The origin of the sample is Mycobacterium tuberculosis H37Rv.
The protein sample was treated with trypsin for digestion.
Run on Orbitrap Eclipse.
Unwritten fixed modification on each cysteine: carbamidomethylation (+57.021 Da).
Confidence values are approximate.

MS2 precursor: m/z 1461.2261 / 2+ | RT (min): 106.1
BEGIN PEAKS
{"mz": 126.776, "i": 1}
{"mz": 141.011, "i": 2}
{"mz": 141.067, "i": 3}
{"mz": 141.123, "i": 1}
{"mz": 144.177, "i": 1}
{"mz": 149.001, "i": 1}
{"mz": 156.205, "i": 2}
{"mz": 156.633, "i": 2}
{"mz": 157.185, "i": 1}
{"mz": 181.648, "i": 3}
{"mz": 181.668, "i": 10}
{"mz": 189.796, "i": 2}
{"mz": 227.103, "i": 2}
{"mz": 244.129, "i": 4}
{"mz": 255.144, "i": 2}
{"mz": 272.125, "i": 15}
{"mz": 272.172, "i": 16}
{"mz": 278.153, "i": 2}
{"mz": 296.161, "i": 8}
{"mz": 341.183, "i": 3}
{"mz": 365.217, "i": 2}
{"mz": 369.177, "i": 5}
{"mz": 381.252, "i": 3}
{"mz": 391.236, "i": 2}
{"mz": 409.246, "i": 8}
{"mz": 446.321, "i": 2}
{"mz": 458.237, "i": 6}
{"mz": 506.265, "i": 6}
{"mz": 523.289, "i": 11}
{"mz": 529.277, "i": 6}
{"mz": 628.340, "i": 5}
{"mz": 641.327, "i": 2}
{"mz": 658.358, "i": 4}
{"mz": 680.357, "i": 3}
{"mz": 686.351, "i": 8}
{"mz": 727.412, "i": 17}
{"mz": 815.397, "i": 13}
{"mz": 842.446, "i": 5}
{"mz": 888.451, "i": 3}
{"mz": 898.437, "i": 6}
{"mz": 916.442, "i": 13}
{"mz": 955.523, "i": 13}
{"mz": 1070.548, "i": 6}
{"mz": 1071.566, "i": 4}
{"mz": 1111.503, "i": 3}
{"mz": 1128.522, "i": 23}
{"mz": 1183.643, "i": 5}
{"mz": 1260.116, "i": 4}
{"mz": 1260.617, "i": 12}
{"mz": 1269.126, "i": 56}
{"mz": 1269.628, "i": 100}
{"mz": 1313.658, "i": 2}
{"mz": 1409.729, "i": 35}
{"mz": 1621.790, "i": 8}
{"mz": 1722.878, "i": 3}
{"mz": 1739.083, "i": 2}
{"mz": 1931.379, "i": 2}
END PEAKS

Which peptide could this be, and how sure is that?
DGVIPPTLNYETPDPEIDLDVVAGEPR (0.99)

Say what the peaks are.
- 227.103: internal PE
- 244.129: a3
- 255.144: y2-17
- 272.125: b3
- 272.172: y2
- 296.161: internal PPT
- 409.246: internal IPPT
- 458.237: y4
- 523.289: internal PPTLN
- 529.277: y5
- 628.340: y6
- 680.357: b7
- 686.351: internal PPTLNY
- 727.412: y7
- 842.446: y8
- 955.523: y9
- 1070.548: b10
- 1183.643: y11
- 1260.116: y23-18(2+)
- 1260.617: y23-17(2+)
- 1269.126: y23(2+)
- 1269.628: y23(2+) M+1
- 1409.729: y13
- 1621.790: y15
- 1722.878: y16

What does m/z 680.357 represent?
The signal at m/z 680.357 is annotated b7: the first 7 residues (DGVIPPT), charge 1+.

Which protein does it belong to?
3-oxoacyl-[acyl-carrier-protein] synthase 1 (kasA, P9WQD9), residues 364 to 390.

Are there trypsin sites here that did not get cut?
None.